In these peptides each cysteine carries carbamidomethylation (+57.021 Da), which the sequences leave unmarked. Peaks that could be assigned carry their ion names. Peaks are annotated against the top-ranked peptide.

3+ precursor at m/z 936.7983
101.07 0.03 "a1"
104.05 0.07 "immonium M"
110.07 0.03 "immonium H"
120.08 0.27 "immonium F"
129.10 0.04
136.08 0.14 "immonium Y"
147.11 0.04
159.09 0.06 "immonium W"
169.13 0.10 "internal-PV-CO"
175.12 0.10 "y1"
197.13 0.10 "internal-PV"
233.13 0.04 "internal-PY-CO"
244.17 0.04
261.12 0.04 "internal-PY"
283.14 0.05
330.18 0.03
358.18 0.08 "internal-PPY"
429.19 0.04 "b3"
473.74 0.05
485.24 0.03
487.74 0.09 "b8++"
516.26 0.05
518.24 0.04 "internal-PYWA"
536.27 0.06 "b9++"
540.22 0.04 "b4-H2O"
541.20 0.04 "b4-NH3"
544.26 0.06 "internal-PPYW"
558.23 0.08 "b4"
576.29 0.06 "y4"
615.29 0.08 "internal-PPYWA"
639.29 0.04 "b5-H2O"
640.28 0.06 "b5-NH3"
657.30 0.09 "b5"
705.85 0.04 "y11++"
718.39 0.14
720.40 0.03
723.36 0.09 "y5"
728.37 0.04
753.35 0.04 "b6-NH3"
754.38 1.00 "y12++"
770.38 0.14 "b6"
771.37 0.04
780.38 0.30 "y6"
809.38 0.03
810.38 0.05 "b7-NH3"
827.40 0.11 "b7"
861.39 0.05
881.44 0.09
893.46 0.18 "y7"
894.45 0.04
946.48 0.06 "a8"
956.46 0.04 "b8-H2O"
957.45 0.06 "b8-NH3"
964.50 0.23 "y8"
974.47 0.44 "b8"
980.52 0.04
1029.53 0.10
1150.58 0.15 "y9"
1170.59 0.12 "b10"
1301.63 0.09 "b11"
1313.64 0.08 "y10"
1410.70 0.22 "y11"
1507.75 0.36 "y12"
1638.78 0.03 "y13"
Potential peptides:
#1 QYHEVIGFPVMPPYWALGFQLCR - secure, 99%
Mods: only the fixed ones
Formula: C134H190N32O31S2
Error: +0.5 ppm
Explained intensity: 86%
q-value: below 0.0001
Species: Mus musculus
Stretches of unproven order: Q1-H3, Q20-C22

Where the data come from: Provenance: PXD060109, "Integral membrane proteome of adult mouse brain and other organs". The biological material was derived from Mus musculus. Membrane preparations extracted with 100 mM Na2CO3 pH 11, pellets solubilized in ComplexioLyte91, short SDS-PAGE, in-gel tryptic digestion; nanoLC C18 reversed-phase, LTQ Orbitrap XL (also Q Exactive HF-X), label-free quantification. Recorded for this sample: genotype: wild type; material: intestine; extract: integral membrane fraction (carbonate-extracted); time: adult. The proteins were cleaved with trypsin.